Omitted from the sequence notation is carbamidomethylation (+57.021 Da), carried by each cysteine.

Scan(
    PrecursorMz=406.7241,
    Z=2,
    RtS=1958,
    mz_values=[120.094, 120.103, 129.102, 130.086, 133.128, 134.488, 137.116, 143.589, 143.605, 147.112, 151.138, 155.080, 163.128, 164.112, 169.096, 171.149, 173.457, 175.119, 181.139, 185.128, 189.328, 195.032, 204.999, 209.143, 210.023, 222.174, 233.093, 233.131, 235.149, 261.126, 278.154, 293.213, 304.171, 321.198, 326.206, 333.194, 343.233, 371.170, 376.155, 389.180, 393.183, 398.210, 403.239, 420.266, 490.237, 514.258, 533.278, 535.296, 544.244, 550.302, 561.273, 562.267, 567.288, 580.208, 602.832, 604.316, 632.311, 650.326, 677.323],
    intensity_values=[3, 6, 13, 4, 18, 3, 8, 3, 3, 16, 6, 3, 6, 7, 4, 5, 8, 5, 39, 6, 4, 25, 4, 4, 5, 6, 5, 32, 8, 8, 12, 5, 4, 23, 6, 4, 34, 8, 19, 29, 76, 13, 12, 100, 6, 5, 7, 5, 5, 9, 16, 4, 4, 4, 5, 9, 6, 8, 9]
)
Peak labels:
| m/z | ion |
|---|---|
| 181.139 | y(1) +R[Label:13C(6)] |
| 420.266 | y(4) +PAA |
| 535.296 | y(5) +D |
| 650.326 | y(6) +D |
| 278.154 | b(2) +R[Label:13C(6)]D |
| 393.183 | b(3) +D |
| 490.237 | b(4) +P |
| 561.273 | b(5) +A |
| 632.311 | b(6) +A |
| 163.128 | y(1)-H2O |
| 164.112 | y(1)-NH3 |
| 235.149 | y(2)-NH3 |
| 403.239 | y(4)-NH3 |
| 261.126 | b(2)-NH3 |
| 376.155 | b(3)-NH3 |
| 544.244 | b(5)-NH3 |
| 533.278 | a(5) |
| 604.316 | a(6) |
| 398.210 | prec-NH3++ |
| 169.096 | internal PA |
Likeliest peptide: R[Label:13C(6)]DDPAAR[Label:13C(6)]
Confidence: 99%
Calculated mass: 811.4339 Da
Precursor error: -0.3 ppm
Share of listed intensity explained: 51%
Source protein: KH domain-containing, RNA-binding, signal transduction-associated protein 1 (KHDRBS1, Q07666)
Protein positions: 4-10
Observed mass: 811.434 Da

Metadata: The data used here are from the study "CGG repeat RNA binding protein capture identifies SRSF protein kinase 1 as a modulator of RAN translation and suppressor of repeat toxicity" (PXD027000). organism=Homo sapiens. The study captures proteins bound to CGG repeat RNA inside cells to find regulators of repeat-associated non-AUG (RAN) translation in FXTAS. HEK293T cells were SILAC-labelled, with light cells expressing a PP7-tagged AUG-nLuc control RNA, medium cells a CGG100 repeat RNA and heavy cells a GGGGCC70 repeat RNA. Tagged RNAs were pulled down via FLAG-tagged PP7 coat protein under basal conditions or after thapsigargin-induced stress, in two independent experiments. Experimental condition: strain: HEK293T; material: cells; extract: FLAG pull-down of PP7-tagged RNA. The digestion used trypsin. Peptides were fragmented with HCD and the spectra were recorded on Orbitrap Fusion.